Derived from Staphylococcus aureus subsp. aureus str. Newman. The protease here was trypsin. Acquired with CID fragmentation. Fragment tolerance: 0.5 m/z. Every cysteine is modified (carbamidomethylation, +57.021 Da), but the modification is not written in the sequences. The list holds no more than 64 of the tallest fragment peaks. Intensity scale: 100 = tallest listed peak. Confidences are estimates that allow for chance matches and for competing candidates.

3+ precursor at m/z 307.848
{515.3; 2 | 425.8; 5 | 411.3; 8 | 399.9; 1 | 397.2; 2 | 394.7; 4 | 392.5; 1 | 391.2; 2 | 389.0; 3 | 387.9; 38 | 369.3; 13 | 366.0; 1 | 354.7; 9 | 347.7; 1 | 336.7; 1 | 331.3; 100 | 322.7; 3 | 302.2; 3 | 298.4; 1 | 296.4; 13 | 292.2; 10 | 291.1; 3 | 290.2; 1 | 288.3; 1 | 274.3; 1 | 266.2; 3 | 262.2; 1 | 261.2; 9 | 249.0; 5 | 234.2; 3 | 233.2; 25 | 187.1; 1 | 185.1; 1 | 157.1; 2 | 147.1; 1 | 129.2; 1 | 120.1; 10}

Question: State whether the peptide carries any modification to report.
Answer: No, none.

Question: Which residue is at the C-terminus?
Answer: That is lysine (K).

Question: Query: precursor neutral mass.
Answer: 920.522 Da, from (m/z − 1.00728) × 3.

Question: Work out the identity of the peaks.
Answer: 391.2 is y3+, 331.3 is y5++, 387.9 is y6++, 261.2 is b2+, 266.2 is b4++, 233.2 is a2+, 302.2 is precursor-H2O+++, 120.1 is immonium F

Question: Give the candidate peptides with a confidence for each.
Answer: FINRPFK
Match confidence: near certain

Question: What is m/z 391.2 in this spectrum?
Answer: Ion y3+ is the peak at m/z 391.2: the last 3 residues (PFK), charge 1+.

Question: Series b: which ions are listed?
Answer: b2 and b4.